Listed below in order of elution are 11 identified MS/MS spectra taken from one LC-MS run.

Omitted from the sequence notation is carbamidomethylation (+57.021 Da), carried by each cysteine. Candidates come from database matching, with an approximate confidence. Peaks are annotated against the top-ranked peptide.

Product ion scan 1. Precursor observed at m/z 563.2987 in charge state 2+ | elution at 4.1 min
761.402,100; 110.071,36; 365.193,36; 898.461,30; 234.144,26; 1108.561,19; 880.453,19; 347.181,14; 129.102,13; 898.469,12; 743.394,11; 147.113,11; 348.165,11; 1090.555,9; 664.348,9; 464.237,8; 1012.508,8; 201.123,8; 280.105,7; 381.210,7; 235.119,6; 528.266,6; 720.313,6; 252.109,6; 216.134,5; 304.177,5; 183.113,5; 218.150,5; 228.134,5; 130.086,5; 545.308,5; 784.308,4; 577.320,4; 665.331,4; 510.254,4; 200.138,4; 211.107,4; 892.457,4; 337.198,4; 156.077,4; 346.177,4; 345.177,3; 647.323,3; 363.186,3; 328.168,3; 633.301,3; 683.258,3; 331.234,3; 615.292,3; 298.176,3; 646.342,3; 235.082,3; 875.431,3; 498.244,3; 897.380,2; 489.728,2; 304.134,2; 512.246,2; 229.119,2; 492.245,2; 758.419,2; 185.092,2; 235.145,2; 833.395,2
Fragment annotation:
- 147.113: y1
- 234.144: y2
- 363.186: y3
- 464.237: y4
- 577.320: y5
- 664.348: y6
- 761.402: y7
- 381.210: y7++
- 898.461: y8
- 1012.508: y9
- 228.134: b2
- 365.193: b3
- 892.457: b8
- 129.102: y1-H2O
- 130.086: y1-NH3
- 216.134: y2-H2O
- 345.177: y3-H2O
- 646.342: y6-H2O
- 647.323: y6-NH3
- 743.394: y7-H2O
- 880.453: y8-H2O
- 498.244: y9-NH3++
- 211.107: b2-NH3
- 347.181: b3-H2O
- 348.165: b3-NH3
- 875.431: b8-NH3
- 200.138: a2
- 337.198: a3
- 183.113: int. SL-H2O
- 185.092: int. PS
- 201.123: int. SL
- 235.119: int. HP
- 252.109: int. NH
- 298.176: int. PSL
- 528.266: int. PSLTE
- 110.071: imm(H)
Peptide: LNHPSLTESK (secure)
Elemental formula: C48H80N14O17
Calculated monoisotopic mass: 1124.5826 Da
Error: +0.2 ppm
Backbone bonds with an ion: 9 of 9

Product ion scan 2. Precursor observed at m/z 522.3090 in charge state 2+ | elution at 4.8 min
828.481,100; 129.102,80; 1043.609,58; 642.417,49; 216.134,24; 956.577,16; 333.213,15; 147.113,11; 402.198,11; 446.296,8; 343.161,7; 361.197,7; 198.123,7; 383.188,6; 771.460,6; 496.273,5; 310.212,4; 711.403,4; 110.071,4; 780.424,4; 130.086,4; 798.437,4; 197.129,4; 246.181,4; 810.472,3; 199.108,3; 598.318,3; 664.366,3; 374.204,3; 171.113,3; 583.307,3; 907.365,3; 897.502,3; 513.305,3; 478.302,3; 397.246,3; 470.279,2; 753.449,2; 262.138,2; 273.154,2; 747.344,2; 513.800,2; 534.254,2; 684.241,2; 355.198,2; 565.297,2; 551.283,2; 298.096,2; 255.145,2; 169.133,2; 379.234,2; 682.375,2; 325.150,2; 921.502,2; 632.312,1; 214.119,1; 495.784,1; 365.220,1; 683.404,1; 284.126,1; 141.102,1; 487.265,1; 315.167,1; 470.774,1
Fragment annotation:
- 147.113: y1
- 246.181: y2
- 333.213: y3
- 446.296: y4
- 642.417: y6
- 771.460: y7
- 828.481: y8
- 956.577: y9
- 216.134: b2
- 273.154: b3
- 402.198: b4
- 598.318: b6
- 711.403: b7
- 798.437: b8
- 897.502: b9
- 129.102: y1-H2O
- 130.086: y1-NH3
- 753.449: y7-H2O
- 810.472: y8-H2O
- 470.279: y9-NH3++
- 198.123: b2-H2O
- 199.108: b2-NH3
- 255.145: b3-H2O
- 780.424: b8-H2O
- 374.204: a4
- 683.404: a7
- 513.305: p-H2O++
- 513.800: p-NH3++
- 1043.609: p
- 169.133: int. PV-CO
- 197.129: int. PV
- 284.126: int. GEP
- 310.212: int. PVI
- 315.167: int. KGE
- 397.246: int. PVIS
Peptide: SKGEPVISVK (secure)
Elemental formula: C46H82N12O15
Calculated monoisotopic mass: 1042.6023 Da
Error: +1.1 ppm
Backbone bonds with an ion: 8 of 9

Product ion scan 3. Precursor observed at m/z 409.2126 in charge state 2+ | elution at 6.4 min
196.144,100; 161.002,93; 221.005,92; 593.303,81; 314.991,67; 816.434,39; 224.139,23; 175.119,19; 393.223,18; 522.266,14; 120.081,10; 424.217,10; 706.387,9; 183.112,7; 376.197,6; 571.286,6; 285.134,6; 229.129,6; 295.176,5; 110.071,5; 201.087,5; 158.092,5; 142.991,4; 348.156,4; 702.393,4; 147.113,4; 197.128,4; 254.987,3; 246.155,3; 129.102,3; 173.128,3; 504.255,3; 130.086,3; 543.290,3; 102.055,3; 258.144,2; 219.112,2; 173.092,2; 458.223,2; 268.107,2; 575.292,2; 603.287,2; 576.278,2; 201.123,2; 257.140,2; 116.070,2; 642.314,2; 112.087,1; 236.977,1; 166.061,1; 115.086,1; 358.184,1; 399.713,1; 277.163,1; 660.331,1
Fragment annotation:
- 175.119: y1
- 246.155: y2
- 393.223: y3
- 522.266: y4
- 593.303: y5
- 706.387: y6
- 158.092: y1-NH3
- 229.129: y2-NH3
- 376.197: y3-NH3
- 504.255: y4-H2O
- 575.292: y5-H2O
- 576.278: y5-NH3
- 197.128: a2
- 348.156: int. AEF
- 102.055: imm(E)
- 112.087: imm(R-NH3)
- 120.081: imm(F)
Peptide: [Gln->pyro-Glu]-QLAEFAR (secure)
Elemental formula: C37H56N10O11
Calculated monoisotopic mass: 816.4130 Da
Error: -2.9 ppm
Backbone bonds with an ion: 6 of 6

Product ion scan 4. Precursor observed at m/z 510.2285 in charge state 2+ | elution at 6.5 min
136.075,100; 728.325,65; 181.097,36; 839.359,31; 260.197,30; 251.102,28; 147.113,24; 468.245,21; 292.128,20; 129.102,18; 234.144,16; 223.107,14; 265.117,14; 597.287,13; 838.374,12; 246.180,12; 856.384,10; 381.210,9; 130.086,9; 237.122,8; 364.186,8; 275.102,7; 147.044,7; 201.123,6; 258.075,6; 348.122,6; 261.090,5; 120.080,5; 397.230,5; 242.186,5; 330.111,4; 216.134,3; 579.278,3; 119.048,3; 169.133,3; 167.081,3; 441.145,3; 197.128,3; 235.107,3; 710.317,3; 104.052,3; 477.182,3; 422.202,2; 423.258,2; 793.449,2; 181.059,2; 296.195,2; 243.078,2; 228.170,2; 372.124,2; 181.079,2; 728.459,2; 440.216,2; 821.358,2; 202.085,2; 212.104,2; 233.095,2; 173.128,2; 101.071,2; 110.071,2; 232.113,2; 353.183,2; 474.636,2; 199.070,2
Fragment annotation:
- 147.113: y1
- 234.144: y2
- 381.210: y3
- 468.245: y4
- 597.287: y5
- 728.325: y6
- 856.384: y7
- 292.128: b2
- 129.102: y1-H2O
- 130.086: y1-NH3
- 216.134: y2-H2O
- 364.186: y3-NH3
- 579.278: y5-H2O
- 710.317: y6-H2O
- 838.374: y7-H2O
- 839.359: y7-NH3
- 275.102: b2-NH3
- 233.095: int. ME-CO
- 235.107: int. SF
- 243.078: int. ME-H2O
- 261.090: int. ME
- 330.111: int. MES-H2O
- 348.122: int. MES
- 101.071: imm(Q)
- 104.052: imm(M)
- 120.080: imm(F)
- 136.075: imm(Y)
Peptide: YQMESFSK (secure)
Elemental formula: C45H66N10O15S
Calculated monoisotopic mass: 1018.4430 Da
Error: -0.5 ppm
Backbone bonds with an ion: 7 of 7

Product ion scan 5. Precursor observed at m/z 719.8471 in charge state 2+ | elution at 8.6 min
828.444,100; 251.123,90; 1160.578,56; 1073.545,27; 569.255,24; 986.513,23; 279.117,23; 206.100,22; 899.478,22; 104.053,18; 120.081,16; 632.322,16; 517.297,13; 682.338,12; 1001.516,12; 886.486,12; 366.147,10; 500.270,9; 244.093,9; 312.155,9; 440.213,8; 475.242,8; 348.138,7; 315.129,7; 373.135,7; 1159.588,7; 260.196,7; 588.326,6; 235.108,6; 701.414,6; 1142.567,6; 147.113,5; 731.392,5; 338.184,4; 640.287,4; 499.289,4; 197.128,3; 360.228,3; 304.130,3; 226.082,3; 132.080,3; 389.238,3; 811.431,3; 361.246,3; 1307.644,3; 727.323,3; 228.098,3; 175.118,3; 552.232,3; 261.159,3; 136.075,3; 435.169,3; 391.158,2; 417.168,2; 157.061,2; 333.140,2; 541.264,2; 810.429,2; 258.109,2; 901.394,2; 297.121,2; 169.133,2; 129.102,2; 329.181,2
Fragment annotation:
- 147.113: y1
- 260.196: y2
- 389.238: y3
- 517.297: y4
- 632.322: y5
- 731.392: y6
- 828.444: y7
- 899.478: y8
- 986.513: y9
- 1073.545: y10
- 1160.578: y11
- 1307.644: y12
- 279.117: b2
- 366.147: b3
- 129.102: y1-H2O
- 499.289: y4-H2O
- 500.270: y4-NH3
- 810.429: y7-H2O
- 1142.567: y11-H2O
- 348.138: b3-H2O
- 435.169: b4-H2O
- 251.123: a2
- 169.133: int. PV-CO
- 197.128: int. PV
- 235.108: int. FS
- 244.093: int. DQ
- 258.109: int. QE
- 312.155: int. PVD
- 333.140: int. SSSA
- 373.135: int. DQE
- 440.213: int. PVDQ
- 569.255: int. PVDQE
- 682.338: int. PVDQEI
- 104.053: imm(M)
- 120.081: imm(F)
Peptide: MFSSSAPVDQEIK (secure)
Elemental formula: C62H99N15O22S
Calculated monoisotopic mass: 1437.6810 Da
Error: -0.9 ppm
Backbone bonds with an ion: 12 of 12

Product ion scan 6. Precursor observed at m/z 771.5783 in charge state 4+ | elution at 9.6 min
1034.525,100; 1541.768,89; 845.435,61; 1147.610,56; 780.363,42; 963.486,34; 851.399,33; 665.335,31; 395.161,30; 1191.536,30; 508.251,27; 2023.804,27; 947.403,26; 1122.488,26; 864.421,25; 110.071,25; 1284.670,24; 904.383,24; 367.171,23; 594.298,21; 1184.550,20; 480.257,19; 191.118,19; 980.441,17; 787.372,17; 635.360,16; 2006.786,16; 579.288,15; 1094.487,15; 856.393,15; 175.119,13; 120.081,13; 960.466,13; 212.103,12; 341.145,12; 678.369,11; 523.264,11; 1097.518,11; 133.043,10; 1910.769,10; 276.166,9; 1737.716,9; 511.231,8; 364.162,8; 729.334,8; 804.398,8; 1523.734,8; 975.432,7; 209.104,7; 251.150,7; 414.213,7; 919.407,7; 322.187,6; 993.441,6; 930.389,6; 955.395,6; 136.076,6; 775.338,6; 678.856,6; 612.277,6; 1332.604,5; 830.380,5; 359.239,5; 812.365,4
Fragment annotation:
- 175.119: y1
- 276.166: y2
- 845.435: y7
- 960.466: y8
- 1097.518: y9
- 1184.550: y10
- 1737.716: y14
- 955.395: y16++
- 2023.804: y17
- 414.213: b3
- 787.372: b7
- 947.403: b8
- 2006.786: y17-NH3
- 919.407: a8
- 110.071: imm(H)
- 120.081: imm(F)
- 133.043: imm(C(cam))
- 136.076: imm(Y)
Peptide: LYHTTGNCINGDDCMFSHDPLTEETR (probable)
Elemental formula: C127H191N37O47S3
Calculated monoisotopic mass: 3082.2855 Da
Error: -0.5 ppm
Backbone bonds with an ion: 12 of 25

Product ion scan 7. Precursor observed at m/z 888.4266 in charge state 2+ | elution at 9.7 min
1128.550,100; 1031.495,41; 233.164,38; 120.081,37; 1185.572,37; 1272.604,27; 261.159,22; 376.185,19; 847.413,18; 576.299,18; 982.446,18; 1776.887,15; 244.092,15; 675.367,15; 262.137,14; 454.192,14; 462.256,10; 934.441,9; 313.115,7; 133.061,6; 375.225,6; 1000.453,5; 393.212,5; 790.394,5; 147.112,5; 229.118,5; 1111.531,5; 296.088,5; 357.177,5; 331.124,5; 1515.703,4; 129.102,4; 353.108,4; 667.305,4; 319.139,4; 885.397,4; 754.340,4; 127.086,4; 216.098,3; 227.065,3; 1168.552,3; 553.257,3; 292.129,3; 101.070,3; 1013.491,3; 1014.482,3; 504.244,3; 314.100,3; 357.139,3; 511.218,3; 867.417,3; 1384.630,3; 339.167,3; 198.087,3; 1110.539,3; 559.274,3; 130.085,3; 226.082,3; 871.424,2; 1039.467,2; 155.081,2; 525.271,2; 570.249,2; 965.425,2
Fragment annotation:
- 147.112: y1
- 262.137: y2
- 375.225: y3
- 462.256: y4
- 576.299: y5
- 675.367: y6
- 790.394: y7
- 847.413: y8
- 934.441: y9
- 1031.495: y10
- 1128.550: y11
- 1185.572: y12
- 1272.604: y13
- 1515.703: y15
- 261.159: b2
- 376.185: b3
- 504.244: b4
- 129.102: y1-H2O
- 130.085: y1-NH3
- 559.274: y5-NH3
- 1013.491: y10-H2O
- 1014.482: y10-NH3
- 1110.539: y11-H2O
- 1111.531: y11-NH3
- 1168.552: y12-NH3
- 233.164: a2
- 127.086: int. GP-CO
- 155.081: int. GP
- 198.087: int. QS-H2O
- 216.098: int. QS
- 229.118: int. LD
- 244.092: int. DQ
- 313.115: int. DQS-H2O
- 331.124: int. DQS
- 339.167: int. SGPP
- 357.139: int. PSGD
- 357.177: int. LDQ
- 454.192: int. PPSGD
- 553.257: int. PPSGDV
- 570.249: int. PSGDVN
- 101.070: imm(Q)
- 120.081: imm(F)
Peptide: FLDQSGPPSGDVNSLDK (secure)
Elemental formula: C76H118N20O29
Calculated monoisotopic mass: 1774.8374 Da
Error: +0.7 ppm
Backbone bonds with an ion: 15 of 16

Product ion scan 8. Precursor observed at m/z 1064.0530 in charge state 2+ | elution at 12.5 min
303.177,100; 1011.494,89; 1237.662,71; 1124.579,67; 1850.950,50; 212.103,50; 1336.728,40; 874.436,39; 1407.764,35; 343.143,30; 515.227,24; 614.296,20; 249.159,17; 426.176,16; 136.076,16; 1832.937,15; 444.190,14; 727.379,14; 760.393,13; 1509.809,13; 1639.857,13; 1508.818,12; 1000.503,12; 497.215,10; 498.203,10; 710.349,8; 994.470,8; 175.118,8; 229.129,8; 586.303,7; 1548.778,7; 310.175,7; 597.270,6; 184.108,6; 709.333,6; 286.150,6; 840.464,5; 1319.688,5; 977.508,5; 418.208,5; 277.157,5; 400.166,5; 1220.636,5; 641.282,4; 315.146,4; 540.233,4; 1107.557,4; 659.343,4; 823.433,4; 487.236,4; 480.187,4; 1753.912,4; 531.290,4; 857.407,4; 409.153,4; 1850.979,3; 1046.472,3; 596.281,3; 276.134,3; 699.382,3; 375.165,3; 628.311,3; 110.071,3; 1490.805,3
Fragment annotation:
- 175.118: y1
- 303.177: y2
- 418.208: y3
- 531.290: y4
- 659.343: y5
- 760.393: y6
- 874.436: y7
- 1011.494: y8
- 1124.579: y9
- 1237.662: y10
- 1336.728: y11
- 1407.764: y12
- 1508.818: y13
- 1639.857: y14
- 1753.912: y15
- 1850.950: y16
- 277.157: b2
- 286.150: y2-NH3
- 857.407: y7-NH3
- 994.470: y8-NH3
- 1107.557: y9-NH3
- 1220.636: y10-NH3
- 1490.805: y13-H2O
- 1832.937: y16-H2O
- 249.159: a2
- 184.108: int. PN-CO
- 212.103: int. PN
- 343.143: int. PNM
- 375.165: int. YPN
- 444.190: int. PNMT
- 515.227: int. PNMTA
- 614.296: int. PNMTAV
- 110.071: imm(H)
- 136.076: imm(Y)
- 1509.809: y13 iso1
Peptide: LYPNMTAVLLHNTQLDQR (secure)
Elemental formula: C93H151N27O28S
Calculated monoisotopic mass: 2126.0943 Da
Error: -1.3 ppm
Backbone bonds with an ion: 16 of 17

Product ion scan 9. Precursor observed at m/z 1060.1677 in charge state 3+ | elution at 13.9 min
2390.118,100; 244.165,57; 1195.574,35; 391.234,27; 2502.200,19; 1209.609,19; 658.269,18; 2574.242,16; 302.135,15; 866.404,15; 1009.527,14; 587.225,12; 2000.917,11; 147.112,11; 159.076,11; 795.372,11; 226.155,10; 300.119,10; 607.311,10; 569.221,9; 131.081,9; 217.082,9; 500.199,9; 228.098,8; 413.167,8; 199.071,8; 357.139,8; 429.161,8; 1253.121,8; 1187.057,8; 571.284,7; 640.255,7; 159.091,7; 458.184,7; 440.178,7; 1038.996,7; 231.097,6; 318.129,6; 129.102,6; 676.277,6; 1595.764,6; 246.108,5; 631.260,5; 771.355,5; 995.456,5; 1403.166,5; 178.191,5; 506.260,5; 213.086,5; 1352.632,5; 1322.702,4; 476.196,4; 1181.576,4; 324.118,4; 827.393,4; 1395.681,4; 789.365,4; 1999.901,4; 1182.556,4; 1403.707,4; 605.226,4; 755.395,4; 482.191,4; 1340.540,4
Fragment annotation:
- 147.112: y1
- 244.165: y2
- 391.234: y3
- 506.260: y4
- 607.311: y5
- 795.372: y7
- 866.404: y8
- 995.456: y9
- 1038.996: y18++
- 2390.118: y21
- 1195.574: y21++
- 2574.242: y23
- 159.076: b2
- 246.108: b3
- 476.196: b5
- 676.277: b7
- 789.365: b8
- 129.102: y1-H2O
- 226.155: y2-H2O
- 1187.057: y21-NH3++
- 228.098: b3-H2O
- 357.139: b4-H2O
- 458.184: b5-H2O
- 587.225: b6-H2O
- 658.269: b7-H2O
- 771.355: b8-H2O
- 131.081: a2
- 199.071: int. SE-H2O
- 213.086: int. ET-H2O
- 217.082: int. SE
- 231.097: int. ET
- 300.119: int. SET-H2O
- 302.135: int. TEA
- 318.129: int. SET
- 571.284: int. PSETR
- 159.091: imm(W)
Peptide: SASETEALPSETRPLVEAEWEAGMTDFPK (secure)
Elemental formula: C138H212N34O50S
Calculated monoisotopic mass: 3177.4812 Da
Error: +0.0 ppm
Backbone bonds with an ion: 15 of 28

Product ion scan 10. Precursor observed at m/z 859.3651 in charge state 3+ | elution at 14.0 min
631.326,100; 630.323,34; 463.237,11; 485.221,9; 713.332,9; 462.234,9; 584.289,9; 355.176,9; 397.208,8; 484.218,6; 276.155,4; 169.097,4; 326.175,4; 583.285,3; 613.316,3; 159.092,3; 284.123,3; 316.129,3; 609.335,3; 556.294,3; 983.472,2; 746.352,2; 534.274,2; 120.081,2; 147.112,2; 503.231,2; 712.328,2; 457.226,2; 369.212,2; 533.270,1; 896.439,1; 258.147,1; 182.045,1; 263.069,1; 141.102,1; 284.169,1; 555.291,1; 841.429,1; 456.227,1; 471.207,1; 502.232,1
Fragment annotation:
- 147.112: y1
- 284.169: y2
- 609.335: y5
- 896.439: y8
- 983.472: y9
- 263.069: b2
- 120.081: imm(F)
Peptide: DM[Oxidation]EQFFDDLSDSFSGTEPEVHK (probable)
Elemental formula: C111H158N26O43S
Calculated monoisotopic mass: 2575.0697 Da
Error: +1.5 ppm
Backbone bonds with an ion: 6 of 21

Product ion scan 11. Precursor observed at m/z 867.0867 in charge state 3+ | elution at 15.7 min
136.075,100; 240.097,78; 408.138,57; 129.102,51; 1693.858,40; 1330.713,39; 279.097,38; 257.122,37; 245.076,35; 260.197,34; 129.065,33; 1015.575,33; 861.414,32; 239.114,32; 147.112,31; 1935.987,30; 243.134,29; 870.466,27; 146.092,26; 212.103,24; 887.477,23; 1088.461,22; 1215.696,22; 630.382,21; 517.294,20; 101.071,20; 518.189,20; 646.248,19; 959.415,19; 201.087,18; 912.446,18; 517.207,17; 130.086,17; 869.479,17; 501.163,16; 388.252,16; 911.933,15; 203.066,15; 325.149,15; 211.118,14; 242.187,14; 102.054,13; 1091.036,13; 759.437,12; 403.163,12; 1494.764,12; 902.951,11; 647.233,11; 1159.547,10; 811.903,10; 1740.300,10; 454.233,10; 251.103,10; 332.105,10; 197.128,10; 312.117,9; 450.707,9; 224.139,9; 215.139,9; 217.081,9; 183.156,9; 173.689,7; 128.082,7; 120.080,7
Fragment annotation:
- 147.112: y1
- 260.197: y2
- 388.252: y3
- 517.294: y4
- 630.382: y5
- 759.437: y6
- 887.477: y7
- 1015.575: y8
- 1215.696: y10
- 1330.713: y11
- 811.903: y13++
- 1693.858: y14
- 1935.987: y16
- 257.122: b2
- 129.102: y1-H2O
- 130.086: y1-NH3
- 242.187: y2-H2O
- 869.479: y7-H2O
- 870.466: y7-NH3
- 902.951: y15-H2O++
- 239.114: b2-H2O
- 240.097: b2-NH3
- 403.163: b3-NH3
- 517.207: b4-H2O
- 518.189: b4-NH3
- 646.248: b5-H2O
- 647.233: b5-NH3
- 959.415: b8-H2O
- 1088.461: b9-H2O
- 101.071: a1
- 861.414: p-NH3+++
- 201.087: int. EA
- 203.066: int. DS
- 215.139: int. EL-CO
- 217.081: int. DE-CO
- 243.134: int. EL
- 245.076: int. DE
- 251.103: int. YD-CO
- 279.097: int. YD
- 408.138: int. YDE
- 102.054: imm(E)
- 136.075: imm(Y)
Peptide: QQYDELEAEYDSLKQELEQLK (secure)
Elemental formula: C113H175N27O43
Calculated monoisotopic mass: 2598.2337 Da
Error: +1.8 ppm
Backbone bonds with an ion: 14 of 20

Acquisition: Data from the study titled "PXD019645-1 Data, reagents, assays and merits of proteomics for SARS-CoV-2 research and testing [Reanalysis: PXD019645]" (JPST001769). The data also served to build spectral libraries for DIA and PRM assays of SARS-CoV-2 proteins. Proteolysis: trypsin. The mass spectrometer used for acquisition was Orbitrap Fusion Lumos.